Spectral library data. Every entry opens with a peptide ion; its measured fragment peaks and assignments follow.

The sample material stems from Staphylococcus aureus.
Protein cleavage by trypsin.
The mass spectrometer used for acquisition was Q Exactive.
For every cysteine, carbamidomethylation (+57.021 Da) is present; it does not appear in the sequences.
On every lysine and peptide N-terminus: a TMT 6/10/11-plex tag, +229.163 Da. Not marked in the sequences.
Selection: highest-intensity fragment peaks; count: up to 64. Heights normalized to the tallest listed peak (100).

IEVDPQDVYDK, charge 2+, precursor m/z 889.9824
<pre>
1760.949;3
1620.832;5
1606.822;1
1603.808;1
1549.794;2
1436.709;5 = y10
1421.700;2
1418.698;2 = y10-H2O
1403.688;8 = b10
1307.667;4 = y9
1288.662;2 = b9
1208.600;7 = y8
1125.598;5 = b8
1093.572;66 = y7
1075.561;2 = y7-H2O
1026.529;18 = b7
996.522;2 = y6
979.502;1
935.447;2
911.504;3 = b6
883.509;1 = a6
868.461;7 = y5
864.408;1
783.444;1 = b5
753.434;21 = y4
718.303;3 = int PQDVYD
686.392;100 = b4
685.389;2
668.381;1 = b4-H2O
654.366;15 = y3
614.408;4
603.277;1 = int PQDVY
588.392;2
571.365;14 = b3
555.241;2
543.370;5 = a3
491.302;12 = y2
472.297;35 = b2
457.326;1
456.172;2 = int DPQD
444.302;6 = a2
440.214;3 = int VDPQ
412.219;1
376.276;50 = y1
375.272;1
343.254;19 = b1
341.145;6 = int DPQ
330.270;1
315.259;14 = a1
230.170;51 = whole tag
226.118;2 = int PQ
188.160;2
186.153;1
175.156;2
173.150;2
</pre>
Certainty: very strong

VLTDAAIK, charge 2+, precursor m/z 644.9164
<pre>
1270.813;10
1244.799;5
1130.698;26
1116.688;3
1113.679;4
1112.692;2
1059.661;14
1041.651;1
960.592;46 = y7
942.578;2 = y7-H2O
931.566;4
913.555;22 = b7
885.561;3 = a7
847.508;34 = y6
829.498;2 = y6-H2O
803.472;3
800.471;45 = b6
772.475;5 = a6
755.392;2
746.461;20 = y5
729.434;30 = b5
728.448;1 = y5-H2O
711.423;1 = b5-H2O
701.441;3 = a5
658.397;71 = b4
640.387;3 = b4-H2O
631.434;62 = y4
614.372;2
586.412;2
560.397;25 = y3
543.370;13 = b3
525.359;2 = b3-H2O
515.377;2 = a3
499.344;4
489.360;28 = y2
472.240;4
454.230;2
444.246;1
442.323;34 = b2
414.327;5 = a2
401.203;2 = int LTDA
376.276;59 = y1
375.272;1
359.156;4 = int TDAA
358.229;1
330.166;1 = int LTD
329.238;69 = b1
328.255;3
313.244;1
301.244;42 = a1
288.119;2 = int TDA
258.109;1 = int DAA
248.181;2
230.170;100 = whole tag
229.186;1
229.167;2
188.160;5
186.153;3
175.156;4
173.150;7
120.081;2
110.072;2
100.112;1
100.100;1
</pre>
Certainty: very strong

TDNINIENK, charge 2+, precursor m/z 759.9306
<pre>
1500.841;19
1472.848;2
1363.737;27
1360.728;28
1343.705;10
1342.716;2
1325.694;2
1289.689;16
1272.661;2
1188.643;23 = y8
1171.618;2 = y8-NH3
1161.596;10
1143.585;10 = b8
1132.653;9
1117.605;20
1100.579;2
1029.542;21 = b7
1004.521;50
1001.546;3 = a7
986.514;2
933.484;23
915.473;4
900.499;16 = b6
872.504;4 = a6
829.462;23 = y5-NH3
804.441;30
801.465;4
787.414;5 = b5
742.413;2
737.918;7
732.446;3 = y4
715.418;30 = y4-NH3
690.398;19
689.330;2
687.424;5
663.478;4
619.361;18 = y3
602.297;2
601.350;3 = y3-H2O
586.376;31
558.382;3
515.339;54
490.319;34 = y2
487.344;16
473.292;5 = y2-NH3
402.255;64
384.245;5
376.276;28 = y1
374.260;15
358.229;4
331.218;34 = b1
330.270;3
315.130;2
313.244;4
303.223;15 = a1
287.192;7
248.181;3
230.170;100 = whole tag
229.167;2
188.160;6
186.153;4
176.160;11
175.156;4
173.150;9
</pre>
Certainty: very strong